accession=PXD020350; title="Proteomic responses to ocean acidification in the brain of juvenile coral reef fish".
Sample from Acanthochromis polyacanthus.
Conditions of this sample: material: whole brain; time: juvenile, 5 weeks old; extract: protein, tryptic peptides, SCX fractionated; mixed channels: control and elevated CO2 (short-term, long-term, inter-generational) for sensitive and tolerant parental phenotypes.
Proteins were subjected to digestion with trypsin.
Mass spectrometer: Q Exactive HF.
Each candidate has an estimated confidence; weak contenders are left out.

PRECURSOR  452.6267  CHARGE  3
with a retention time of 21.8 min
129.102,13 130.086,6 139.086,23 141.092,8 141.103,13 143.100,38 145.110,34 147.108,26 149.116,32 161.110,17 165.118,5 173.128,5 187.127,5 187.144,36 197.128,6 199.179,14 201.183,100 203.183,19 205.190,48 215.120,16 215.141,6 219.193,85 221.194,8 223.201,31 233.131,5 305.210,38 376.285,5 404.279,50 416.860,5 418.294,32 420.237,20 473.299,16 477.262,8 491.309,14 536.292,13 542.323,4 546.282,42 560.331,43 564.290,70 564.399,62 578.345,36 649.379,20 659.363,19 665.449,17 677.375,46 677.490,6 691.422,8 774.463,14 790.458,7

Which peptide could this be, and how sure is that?
[iTRAQ8plex]-VSSLTLK[iTRAQ8plex] (confidence 98%)

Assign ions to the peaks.
564.399 y2 +LK[iTRAQ8plex], 665.449 y3 +T, 404.279 b1 +[iTRAQ8plex]-V, 491.309 b2 +S, 578.345 b3 +S, 691.422 b4 +L, 473.299 b2-H2O, 560.331 b3-H2O, 774.463 b5-H2O, 376.285 a1, 305.210 whole tag

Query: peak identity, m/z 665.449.
For m/z 665.449, the assignment is y3: the last 3 residues (TLK), charge 1+.

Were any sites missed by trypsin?
No site was missed.

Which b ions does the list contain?
b1, b2, b3 and b4.

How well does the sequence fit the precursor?
Against the calculated m/z of 452.6288, the error is -4.6 ppm.